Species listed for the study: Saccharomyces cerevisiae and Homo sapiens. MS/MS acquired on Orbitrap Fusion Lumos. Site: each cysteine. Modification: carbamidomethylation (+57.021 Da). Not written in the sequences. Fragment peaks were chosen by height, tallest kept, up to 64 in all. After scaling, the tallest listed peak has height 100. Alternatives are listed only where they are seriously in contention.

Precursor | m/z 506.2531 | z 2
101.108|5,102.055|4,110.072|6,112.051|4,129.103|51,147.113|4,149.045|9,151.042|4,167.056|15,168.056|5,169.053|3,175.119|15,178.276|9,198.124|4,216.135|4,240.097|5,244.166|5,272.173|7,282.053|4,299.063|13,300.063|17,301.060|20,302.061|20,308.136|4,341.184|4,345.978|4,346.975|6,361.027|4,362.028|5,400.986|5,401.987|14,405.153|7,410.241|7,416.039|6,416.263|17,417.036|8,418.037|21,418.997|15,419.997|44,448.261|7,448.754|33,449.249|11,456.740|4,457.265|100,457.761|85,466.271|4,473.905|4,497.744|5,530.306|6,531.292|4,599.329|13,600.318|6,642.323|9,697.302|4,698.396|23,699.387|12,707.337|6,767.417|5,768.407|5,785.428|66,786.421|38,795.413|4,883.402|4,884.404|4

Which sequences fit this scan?
KSVS(+79.97)NGALR
P(correct): 0.99

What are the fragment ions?
101.11,a1
175.12,y1
198.12,b2-H2O
216.14,b2
416.26,y4
457.27,precursor-H3PO4++
457.76,precursor-H3PO4++ isotope
497.74,precursor-NH3++
530.31,y5
599.33,y6-H3PO4
697.30,y6
698.40,y7-H3PO4
785.43,y8-H3PO4
786.42,y8-H3PO4 isotope
883.40,y8

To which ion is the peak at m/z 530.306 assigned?
The identity of the m/z 530.306 peak is y5: the last 5 residues (NGALR), charge 1+.